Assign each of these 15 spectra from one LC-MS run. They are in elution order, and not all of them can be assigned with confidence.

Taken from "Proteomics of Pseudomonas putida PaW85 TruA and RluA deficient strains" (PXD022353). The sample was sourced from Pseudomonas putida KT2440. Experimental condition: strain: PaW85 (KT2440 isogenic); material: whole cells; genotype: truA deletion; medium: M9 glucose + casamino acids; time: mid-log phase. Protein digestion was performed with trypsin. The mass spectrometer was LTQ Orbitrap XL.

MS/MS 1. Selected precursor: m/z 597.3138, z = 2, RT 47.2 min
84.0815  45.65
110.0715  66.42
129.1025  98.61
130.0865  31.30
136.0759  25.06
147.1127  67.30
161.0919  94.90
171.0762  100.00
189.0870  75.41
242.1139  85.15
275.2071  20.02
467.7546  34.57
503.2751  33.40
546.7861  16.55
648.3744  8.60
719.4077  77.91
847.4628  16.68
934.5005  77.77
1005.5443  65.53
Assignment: TSASQAMELKK [confident]
Calculated monoisotopic mass: 1192.6122 Da
Protein match: Glycosyl transferase (PP_1786, Q88LZ0)
Position in protein: 1120-1130
Taxon: Pseudomonas putida
Peak assignments: 171.0762 -> b2-H2O+, 129.1025 -> y1-H2O+, 161.0919 -> a2+, 242.1139 -> b3-H2O+, 719.4077 -> y6+, 934.5005 -> y8+, 189.0870 -> b2+, 147.1127 -> y1+, 1005.5443 -> y9+, 84.0815 -> imm K-NH3, 467.7546 -> y8++, 503.2751 -> y9++, 130.0865 -> y1-NH3+, 275.2071 -> y2+, 847.4628 -> y7+, 546.7861 -> y10++, 648.3744 -> y5+

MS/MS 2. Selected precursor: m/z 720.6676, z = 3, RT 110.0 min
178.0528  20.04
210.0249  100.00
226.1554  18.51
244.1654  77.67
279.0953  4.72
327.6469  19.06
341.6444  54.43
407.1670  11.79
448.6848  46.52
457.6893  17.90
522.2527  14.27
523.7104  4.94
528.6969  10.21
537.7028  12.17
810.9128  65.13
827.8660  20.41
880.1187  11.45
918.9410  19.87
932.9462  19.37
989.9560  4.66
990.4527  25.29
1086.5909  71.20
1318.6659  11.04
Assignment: GRGGGHC[Carbamidomethyl]MTC[Carbamidomethyl]PIVRDPINY [probable]
Calculated monoisotopic mass: 2158.9823 Da
Protein match: Arginine deiminase (arcA, Q88P52)
Position in protein: 399-417
Taxon: Pseudomonas putida
Peak assignments: 1086.5909 -> y9+, 341.6444 -> b7++, 448.6848 -> b9-H2O++, 827.8660 -> b15++, 932.9462 -> b17++, 457.6893 -> b9++, 522.2527 -> b6+, 537.7028 -> b10++, 407.1670 -> b8++, 528.6969 -> b10-H2O++, 279.0953 -> y2-NH3+, 989.9560 -> b18++

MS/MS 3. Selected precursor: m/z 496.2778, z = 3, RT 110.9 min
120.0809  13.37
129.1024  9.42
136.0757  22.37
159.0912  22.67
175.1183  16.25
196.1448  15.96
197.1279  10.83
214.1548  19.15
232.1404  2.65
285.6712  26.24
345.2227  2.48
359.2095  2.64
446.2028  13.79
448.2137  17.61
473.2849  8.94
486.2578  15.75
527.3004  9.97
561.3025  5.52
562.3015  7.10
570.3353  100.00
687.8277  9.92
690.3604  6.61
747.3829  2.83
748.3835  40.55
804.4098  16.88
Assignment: KMVPAYNLPQAVR [confident]
Calculated monoisotopic mass: 1485.8126 Da
Protein match: Long-chain-fatty-acid--CoA ligase (fadD-I, Q88EB7)
Position in protein: 174-186
Taxon: Pseudomonas putida
Peak assignments: 570.3353 -> y5+, 285.6712 -> y5++, 136.0757 -> imm Y, 804.4098 -> b7+, 175.1183 -> y1+, 446.2028 -> internal PAYN, 197.1279 -> internal VP, 527.3004 -> b5+, 473.2849 -> y4+, 690.3604 -> b6+, 359.2095 -> b3+, 345.2227 -> y3+

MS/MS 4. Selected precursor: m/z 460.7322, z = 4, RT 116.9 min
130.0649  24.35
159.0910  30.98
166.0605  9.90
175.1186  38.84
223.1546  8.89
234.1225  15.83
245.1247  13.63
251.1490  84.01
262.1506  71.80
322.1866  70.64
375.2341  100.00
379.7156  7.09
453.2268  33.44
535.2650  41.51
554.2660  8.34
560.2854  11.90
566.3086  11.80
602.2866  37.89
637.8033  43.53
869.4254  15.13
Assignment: LHAMIANRPDWC[Carbamidomethyl]ISR [confident]
Calculated monoisotopic mass: 1838.9032 Da
Protein match: Isoleucine--tRNA ligase (ileS, Q88Q92)
Position in protein: 455-469
Taxon: Pseudomonas putida
Peak assignments: 375.2341 -> y3+, 251.1490 -> b2+, 262.1506 -> y2+, 322.1866 -> b3+, 637.8033 -> y10++, 535.2650 -> y4+, 175.1186 -> y1+, 602.2866 -> y9++, 453.2268 -> b4+, 159.0910 -> imm W, 245.1247 -> y2-NH3+, 560.2854 -> b10++, 566.3086 -> b5+, 223.1546 -> a2+

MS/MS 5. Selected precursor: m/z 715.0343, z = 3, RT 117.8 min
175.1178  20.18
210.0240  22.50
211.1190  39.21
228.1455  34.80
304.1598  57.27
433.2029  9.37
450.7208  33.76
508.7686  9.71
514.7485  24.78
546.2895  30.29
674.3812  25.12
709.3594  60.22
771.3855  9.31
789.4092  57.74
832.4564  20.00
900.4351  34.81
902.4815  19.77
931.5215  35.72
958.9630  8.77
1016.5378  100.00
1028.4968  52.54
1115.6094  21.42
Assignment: ARPFGQNEQVNLDKLEER [confident]
Calculated monoisotopic mass: 2142.0818 Da
Protein match: Succinylglutamate desuccinylase (astE, Q88EI7)
Position in protein: 219-236
Taxon: Pseudomonas putida
Peak assignments: 1016.5378 -> y8+, 709.3594 -> prec-NH3+++, 789.4092 -> y6+, 304.1598 -> y2+, 1028.4968 -> b9+, 211.1190 -> b2-NH3+, 900.4351 -> b8+, 228.1455 -> b2+, 450.7208 -> b8++, 546.2895 -> y4+, 674.3812 -> y5+, 514.7485 -> b9++, 1115.6094 -> y9+, 175.1178 -> y1+, 902.4815 -> y7+, 508.7686 -> y8++, 433.2029 -> y3+, 771.3855 -> b7+

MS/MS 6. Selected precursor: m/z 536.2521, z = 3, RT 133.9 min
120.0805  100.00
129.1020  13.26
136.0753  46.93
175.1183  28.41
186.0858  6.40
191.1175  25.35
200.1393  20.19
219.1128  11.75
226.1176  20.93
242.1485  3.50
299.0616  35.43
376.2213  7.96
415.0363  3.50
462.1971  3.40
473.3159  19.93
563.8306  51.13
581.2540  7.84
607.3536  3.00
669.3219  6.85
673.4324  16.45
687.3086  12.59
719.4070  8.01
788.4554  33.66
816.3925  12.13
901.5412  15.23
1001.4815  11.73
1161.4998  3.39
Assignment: FANLC[Carbamidomethyl]GQFDEHLR [confident]
Calculated monoisotopic mass: 1605.7358 Da
Protein match: PhoH-like protein (ybeZ, Q88DN7)
Position in protein: 20-32
Taxon: Pseudomonas putida
Peak assignments: 120.0805 -> imm F, 175.1183 -> y1+, 191.1175 -> a2+, 816.3925 -> y6+, 219.1128 -> b2+, 1001.4815 -> y8+, 581.2540 -> y9++, 669.3219 -> y5+, 1161.4998 -> y9+

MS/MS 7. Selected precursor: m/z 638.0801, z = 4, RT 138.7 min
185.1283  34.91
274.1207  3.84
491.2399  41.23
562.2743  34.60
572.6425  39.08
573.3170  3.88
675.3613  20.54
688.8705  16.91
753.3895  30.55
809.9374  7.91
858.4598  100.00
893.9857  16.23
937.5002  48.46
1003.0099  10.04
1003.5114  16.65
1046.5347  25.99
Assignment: LALC[Carbamidomethyl]SMSAPIEQEDRHQVIVPR [probable]
Calculated monoisotopic mass: 2548.2890 Da
Protein match: Beta sliding clamp (dnaN, P0A120)
Position in protein: 177-198
Taxon: Pseudomonas putida
Peak assignments: 858.4598 -> y14++, 937.5002 -> y16++, 572.6425 -> y14+++, 185.1283 -> b2+, 753.3895 -> y12++, 1046.5347 -> y18++, 688.8705 -> y11++, 1003.5114 -> y17++ isotope, 893.9857 -> y15++, 1003.0099 -> y17++, 809.9374 -> y13++, 274.1207 -> internal LC[Carbamidomethyl]

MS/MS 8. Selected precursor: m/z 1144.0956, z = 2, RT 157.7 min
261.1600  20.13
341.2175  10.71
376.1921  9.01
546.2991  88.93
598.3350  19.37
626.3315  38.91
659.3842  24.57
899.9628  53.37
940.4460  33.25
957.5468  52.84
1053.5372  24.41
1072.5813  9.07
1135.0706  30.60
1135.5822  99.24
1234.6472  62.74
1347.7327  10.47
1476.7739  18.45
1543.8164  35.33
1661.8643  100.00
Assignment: LFVEHGQEIYNGQIIGLNSR [confident]
Calculated monoisotopic mass: 2286.1757 Da
Protein match: Large ribosomal subunit assembly factor BipA (typA, Q88CY5)
Position in protein: 510-529
Taxon: Pseudomonas putida
Peak assignments: 1661.8643 -> y15+, 1135.5822 -> prec-NH3++, 546.2991 -> y5+, 1234.6472 -> y11+, 899.9628 -> b16++, 957.5468 -> y9+, 626.3315 -> b5+, 940.4460 -> b8+, 1135.0706 -> prec-H2O++, 659.3842 -> y6+, 1053.5372 -> b9+, 261.1600 -> b2+, 598.3350 -> a5+, 1476.7739 -> y13+, 1347.7327 -> y12+, 376.1921 -> y3+

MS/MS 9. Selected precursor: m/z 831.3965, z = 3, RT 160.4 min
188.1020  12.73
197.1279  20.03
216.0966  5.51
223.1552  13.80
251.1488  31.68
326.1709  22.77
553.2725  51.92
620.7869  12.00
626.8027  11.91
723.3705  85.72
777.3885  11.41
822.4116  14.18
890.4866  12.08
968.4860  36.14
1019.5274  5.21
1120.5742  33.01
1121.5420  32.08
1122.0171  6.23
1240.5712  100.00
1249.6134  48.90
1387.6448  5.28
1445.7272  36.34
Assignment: HLEQAELFHFPLDDAAHQSMR [possible]
Peak assignments: 1240.5712 -> y11+, 723.3705 -> b12-NH3++, 553.2725 -> b9++, 1445.7272 -> b12-NH3+, 968.4860 -> b8+, 1121.5420 -> y19++, 251.1488 -> b2+, 326.1709 -> internal PLD, 223.1552 -> a2+, 188.1020 -> internal QS-CO, 620.7869 -> y11++, 626.8027 -> b10++, 216.0966 -> internal QS, 1387.6448 -> y12+

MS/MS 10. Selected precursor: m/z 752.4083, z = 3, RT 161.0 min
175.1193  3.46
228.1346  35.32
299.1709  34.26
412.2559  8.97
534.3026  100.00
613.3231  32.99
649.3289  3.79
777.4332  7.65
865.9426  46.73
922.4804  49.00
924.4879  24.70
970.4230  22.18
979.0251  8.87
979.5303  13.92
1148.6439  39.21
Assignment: GVAAIIGC[Carbamidomethyl]DIHPLHNVSVLNR [probable]; alternatively GVAALIGC[Carbamidomethyl]DIHPLHNVSVLNR [unlikely]
Calculated monoisotopic mass: 2254.2005 Da
Protein match: Maleylacetoacetate isomerase (hmgC, Q88E49)
Position in protein: 95-115
Taxon: Pseudomonas putida
Peak assignments under the best match: 922.4804 -> y16++, 865.9426 -> y15++, 1148.6439 -> y10+, 228.1346 -> b3+, 299.1709 -> b4+, 979.5303 -> y17++ isotope, 412.2559 -> b5+, 979.0251 -> y17++, 175.1193 -> y1+

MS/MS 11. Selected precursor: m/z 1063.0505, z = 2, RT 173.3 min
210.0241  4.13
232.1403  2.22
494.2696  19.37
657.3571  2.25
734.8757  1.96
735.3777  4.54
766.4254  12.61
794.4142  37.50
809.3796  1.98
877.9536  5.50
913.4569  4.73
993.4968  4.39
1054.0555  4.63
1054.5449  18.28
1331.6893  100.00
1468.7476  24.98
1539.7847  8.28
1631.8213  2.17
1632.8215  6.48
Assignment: LSVASQAHPLQALAEDYVGR [probable]
Calculated monoisotopic mass: 2124.0964 Da
Protein match: N5-carboxyaminoimidazole ribonucleotide synthase (purK, Q88C48)
Position in protein: 211-230
Taxon: Pseudomonas putida
Peak assignments: 1331.6893 -> y12+, 794.4142 -> b8+, 1468.7476 -> y13+, 494.2696 -> y4+, 1054.5449 -> prec-NH3++, 1539.7847 -> y14+, 877.9536 -> y16++, 913.4569 -> y17++, 1054.0555 -> prec-H2O++, 993.4968 -> y9+, 657.3571 -> b7+, 232.1403 -> y2+, 1631.8213 -> b16+, 809.3796 -> y7+, 734.8757 -> y13++

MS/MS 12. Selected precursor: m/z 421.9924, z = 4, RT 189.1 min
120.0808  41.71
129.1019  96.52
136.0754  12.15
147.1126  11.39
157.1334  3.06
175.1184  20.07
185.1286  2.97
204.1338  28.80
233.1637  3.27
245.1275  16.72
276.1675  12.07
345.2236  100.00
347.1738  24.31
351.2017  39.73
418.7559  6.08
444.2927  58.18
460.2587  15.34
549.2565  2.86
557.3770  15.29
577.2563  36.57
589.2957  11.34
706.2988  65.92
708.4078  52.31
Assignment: KM[Oxidation]ALELFKPFIFGK [confident]
Calculated monoisotopic mass: 1683.9422 Da
Protein match: DNA-directed RNA polymerase subunit beta' (rpoC, Q88QP1)
Position in protein: 371-384
Taxon: Pseudomonas putida
Peak assignments: 129.1019 -> y1-H2O+, 708.4078 -> y6+, 120.0808 -> imm F, 351.2017 -> y3+, 204.1338 -> y2+, 347.1738 -> b3+, 460.2587 -> b4+, 147.1126 -> y1+, 589.2957 -> b5+, 418.7559 -> y7++

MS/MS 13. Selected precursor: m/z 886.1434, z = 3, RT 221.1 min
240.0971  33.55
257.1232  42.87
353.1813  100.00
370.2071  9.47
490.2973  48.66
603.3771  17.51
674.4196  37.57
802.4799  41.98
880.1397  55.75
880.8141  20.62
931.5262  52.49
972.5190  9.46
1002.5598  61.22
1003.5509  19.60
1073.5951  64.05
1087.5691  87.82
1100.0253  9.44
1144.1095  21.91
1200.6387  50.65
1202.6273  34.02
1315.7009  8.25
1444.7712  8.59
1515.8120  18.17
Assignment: QQLITEGTAAKAELEAAEQALTLTR [confident]
Calculated monoisotopic mass: 2655.4079 Da
Protein match: Nuclease SbcCD subunit C (sbcC, Q88LB1)
Position in protein: 554-578
Taxon: Pseudomonas putida
Peak assignments: 353.1813 -> b3-NH3+, 1087.5691 -> y21++, 1073.5951 -> y10+, 1002.5598 -> y9+, 880.1397 -> prec-H2O+++, 931.5262 -> y8+, 1200.6387 -> y23++, 490.2973 -> y4+, 257.1232 -> b2+, 802.4799 -> y7+, 674.4196 -> y6+, 1202.6273 -> y11+, 240.0971 -> b2-NH3+, 1144.1095 -> y22++, 1515.8120 -> y14+, 603.3771 -> y5+, 370.2071 -> b3+, 972.5190 -> y19++, 1444.7712 -> y13+, 1315.7009 -> y12+

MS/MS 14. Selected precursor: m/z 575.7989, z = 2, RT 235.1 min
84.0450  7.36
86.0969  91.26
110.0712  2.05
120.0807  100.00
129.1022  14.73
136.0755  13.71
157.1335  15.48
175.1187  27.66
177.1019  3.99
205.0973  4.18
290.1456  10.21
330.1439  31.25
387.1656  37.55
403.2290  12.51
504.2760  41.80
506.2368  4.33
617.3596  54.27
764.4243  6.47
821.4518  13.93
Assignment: [Gln->pyro-Glu]-QAFGFLTLDR [confident]
Calculated monoisotopic mass: 1149.5819 Da
Protein match: ferredoxin--NADP(+) reductase (fpr-II, Q88E22)
Position in protein: 99-108
Taxon: Pseudomonas putida
Peak assignments: 120.0807 -> imm F, 86.0969 -> imm L/I, 617.3596 -> y5+, 504.2760 -> y4+, 387.1656 -> b4+, 330.1439 -> b3+, 175.1187 -> y1+, 821.4518 -> y7+, 403.2290 -> y3+, 290.1456 -> y2+, 84.0450 -> a1+, 764.4243 -> y6+, 205.0973 -> internal FG, 177.1019 -> internal FG-CO

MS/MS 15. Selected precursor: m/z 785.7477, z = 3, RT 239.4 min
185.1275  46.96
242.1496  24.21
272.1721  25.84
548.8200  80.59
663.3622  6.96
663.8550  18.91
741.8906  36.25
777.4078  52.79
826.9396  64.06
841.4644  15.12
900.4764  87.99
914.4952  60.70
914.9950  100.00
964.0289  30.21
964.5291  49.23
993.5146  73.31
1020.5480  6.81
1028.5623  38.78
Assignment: IAGQWFVAPMGEVAEVLREPR [possible]; alternatively LAGQWFVAPMGEVAEVLREPR [possible]
Peak assignments under the best match: 900.4764 -> y16++, 993.5146 -> y17++, 826.9396 -> y15++, 777.4078 -> y14++, 185.1275 -> b2+, 741.8906 -> y13++, 272.1721 -> y2+, 242.1496 -> b3+